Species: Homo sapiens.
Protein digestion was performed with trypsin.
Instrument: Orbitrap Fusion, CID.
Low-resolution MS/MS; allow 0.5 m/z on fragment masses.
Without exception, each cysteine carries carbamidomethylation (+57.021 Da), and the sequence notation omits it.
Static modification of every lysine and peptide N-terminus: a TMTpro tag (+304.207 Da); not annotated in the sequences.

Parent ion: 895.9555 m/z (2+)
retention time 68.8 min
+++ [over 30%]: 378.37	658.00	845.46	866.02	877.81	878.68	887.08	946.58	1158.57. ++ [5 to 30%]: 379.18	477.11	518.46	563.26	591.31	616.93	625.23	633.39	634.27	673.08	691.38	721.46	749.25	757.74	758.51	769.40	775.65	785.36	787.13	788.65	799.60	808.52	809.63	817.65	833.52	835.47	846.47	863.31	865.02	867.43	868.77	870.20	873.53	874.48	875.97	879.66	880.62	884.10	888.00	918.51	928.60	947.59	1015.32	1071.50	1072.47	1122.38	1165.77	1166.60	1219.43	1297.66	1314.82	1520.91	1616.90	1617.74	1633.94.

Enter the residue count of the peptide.
13 residues.

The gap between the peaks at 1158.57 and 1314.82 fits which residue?
The step is 156.25; arginine (R) has residue mass 156.10 and matches it.

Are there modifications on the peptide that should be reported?
No modification to report.

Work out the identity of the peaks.
563.26 (y4), 691.38 (y5 +Q), 845.46 (y7 +PG), 1071.50 (y9 +PE), 1158.57 (y10 +S), 1314.82 (y11 +R), 658.00 (y11(2+)), 477.11 (b2 +GD), 633.39 (b3 +R), 817.65 (b5 +SP), 946.58 (b6 +E), 758.51 (b11(2+)), 1616.90 (b12 +T), 1297.66 (y11-NH3), 799.60 (b5-H2O), 928.60 (b6-H2O), 918.51 (a6), 887.08 (parent-H2O(2+)), 846.47 (y7 13C), 947.59 (b6 13C), 1072.47 (y9 13C), 1617.74 (b12 13C)

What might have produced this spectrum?
GDRSPEPGQTWTR
Certainty: 0.99

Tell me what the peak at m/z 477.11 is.
Peak m/z 477.11 -> b2: the first 2 residues (GD), charge 1+.